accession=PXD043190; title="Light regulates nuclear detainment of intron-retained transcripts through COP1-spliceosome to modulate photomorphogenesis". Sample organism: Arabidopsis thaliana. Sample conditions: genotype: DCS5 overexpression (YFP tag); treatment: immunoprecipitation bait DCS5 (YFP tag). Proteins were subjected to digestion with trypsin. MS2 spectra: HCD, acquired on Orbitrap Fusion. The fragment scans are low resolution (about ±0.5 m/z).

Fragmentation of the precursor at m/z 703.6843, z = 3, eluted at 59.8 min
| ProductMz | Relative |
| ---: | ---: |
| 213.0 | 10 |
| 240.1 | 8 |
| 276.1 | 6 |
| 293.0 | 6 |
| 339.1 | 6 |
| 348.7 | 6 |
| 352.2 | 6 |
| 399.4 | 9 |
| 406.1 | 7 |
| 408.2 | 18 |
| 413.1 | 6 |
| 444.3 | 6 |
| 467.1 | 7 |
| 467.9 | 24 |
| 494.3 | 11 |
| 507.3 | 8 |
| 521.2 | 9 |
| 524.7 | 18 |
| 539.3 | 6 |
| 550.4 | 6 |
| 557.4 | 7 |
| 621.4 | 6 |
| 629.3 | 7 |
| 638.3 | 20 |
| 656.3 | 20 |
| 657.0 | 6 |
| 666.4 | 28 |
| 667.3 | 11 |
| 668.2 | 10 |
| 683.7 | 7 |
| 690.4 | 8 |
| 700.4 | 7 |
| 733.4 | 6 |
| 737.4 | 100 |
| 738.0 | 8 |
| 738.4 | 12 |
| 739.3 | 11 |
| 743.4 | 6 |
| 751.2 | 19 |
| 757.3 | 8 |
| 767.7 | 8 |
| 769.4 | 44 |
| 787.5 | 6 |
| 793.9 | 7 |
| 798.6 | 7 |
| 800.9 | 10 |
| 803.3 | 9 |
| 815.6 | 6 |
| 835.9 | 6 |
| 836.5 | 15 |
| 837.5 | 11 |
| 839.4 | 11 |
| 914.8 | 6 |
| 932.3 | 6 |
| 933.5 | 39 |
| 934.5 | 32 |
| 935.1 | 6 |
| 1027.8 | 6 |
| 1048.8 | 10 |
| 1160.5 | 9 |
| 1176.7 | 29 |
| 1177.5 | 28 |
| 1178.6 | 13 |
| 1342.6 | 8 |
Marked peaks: y2 +EK = 276.1, y6 = 666.4, y7 +A = 737.4, y8 +V = 836.5, y9 +P = 933.5, y10 +D = 1048.8, y10(2+) = 524.7, b5 = 557.4, b6 +V = 656.3, b7 +I = 769.4, b10 +YED = 1176.7, b14(2+) = 751.2, y4-17 = 521.2, y11-17 = 1160.5, b5-18 = 539.3, b6-18 = 638.3, y6+i = 667.3
Ranked matches:
- EKGIEVIYEDPVAGADFEK 99%
Formula: C95H145N21O33
Calculated mass: 2108.0314 Da
Precursor error: -0.1 ppm
Bonds covered: 10 of 18
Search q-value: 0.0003